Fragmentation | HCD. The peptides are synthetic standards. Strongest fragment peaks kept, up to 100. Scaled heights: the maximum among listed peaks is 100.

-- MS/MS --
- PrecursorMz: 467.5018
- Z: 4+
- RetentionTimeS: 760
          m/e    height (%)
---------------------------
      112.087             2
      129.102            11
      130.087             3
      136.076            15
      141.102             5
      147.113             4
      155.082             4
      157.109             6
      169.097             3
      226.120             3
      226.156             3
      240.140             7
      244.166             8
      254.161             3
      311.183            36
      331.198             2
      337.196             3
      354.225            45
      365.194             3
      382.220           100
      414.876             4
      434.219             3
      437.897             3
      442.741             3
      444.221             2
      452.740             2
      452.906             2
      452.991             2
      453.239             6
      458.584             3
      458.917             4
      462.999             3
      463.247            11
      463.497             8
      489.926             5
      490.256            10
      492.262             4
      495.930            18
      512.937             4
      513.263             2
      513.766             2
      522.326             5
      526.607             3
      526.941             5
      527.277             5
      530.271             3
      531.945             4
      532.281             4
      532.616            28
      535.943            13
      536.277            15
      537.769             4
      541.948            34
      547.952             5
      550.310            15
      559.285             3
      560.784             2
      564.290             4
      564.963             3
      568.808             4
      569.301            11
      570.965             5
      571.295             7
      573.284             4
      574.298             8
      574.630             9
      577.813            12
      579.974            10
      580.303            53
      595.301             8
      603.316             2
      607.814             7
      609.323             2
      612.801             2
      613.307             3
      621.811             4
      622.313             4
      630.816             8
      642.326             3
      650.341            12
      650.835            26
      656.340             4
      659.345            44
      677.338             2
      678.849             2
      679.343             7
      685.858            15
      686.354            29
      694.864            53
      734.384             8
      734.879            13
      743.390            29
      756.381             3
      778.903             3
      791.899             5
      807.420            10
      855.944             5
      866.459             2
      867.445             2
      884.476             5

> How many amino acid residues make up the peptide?
16 residues.

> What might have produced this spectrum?
RPGAPAYNRPHRYSPK
Confidence: 99%

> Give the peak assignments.
imm. R-17 at 112.087; y1-18 at 129.102; y1-17 at 130.087; imm. Y at 136.076; int. AP-28 at 141.102; y1 at 147.113; int. PG at 155.082; int. AP at 169.097; int. PGA at 226.120; y2-18 at 226.156; b5(2+) at 240.140; y2 at 244.166; b2 at 254.161; b3 at 311.183; y3 at 331.198; a4 at 354.225; b4-17 at 365.194; b4 at 382.220; y7(2+) at 442.741; b12(3+) at 458.584; b12(3+) iso1 at 458.917; parent-18(4+) at 462.999; parent-17(4+) at 463.247; parent-17(4+) iso1 at 463.497; b9(2+) at 492.262; y12(3+) at 495.930; b13(3+) at 512.937; b10-17(2+) at 532.281; b14(3+) at 541.948; b6 at 550.310; y9-18(2+) at 568.808; y9-17(2+) at 569.301; y15(3+) at 570.965; y15(3+) iso1 at 571.295; b15(3+) at 574.298; b15(3+) iso1 at 574.630; y9(2+) at 577.813; b11(2+) at 609.323; y10-18(2+) at 650.341; y10-17(2+) at 650.835; y10(2+) at 659.345; b12-17(2+) at 678.849; y11-18(2+) at 685.858; y11-17(2+) at 686.354; y11(2+) at 694.864; y12-18(2+) at 734.384; y12-17(2+) at 734.879; y12(2+) at 743.390; y13(2+) at 778.903; y14(2+) at 807.420; y15(2+) at 855.944; y7-18 at 866.459; y7-17 at 867.445; y7 at 884.476

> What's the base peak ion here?
What appears at m/z 382.220 is b4, namely the first 4 residues (RPGA), charge 1+.

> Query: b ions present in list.
b2, b3, b4, b5, b6, b9, b11, b12, b13, b14 and b15.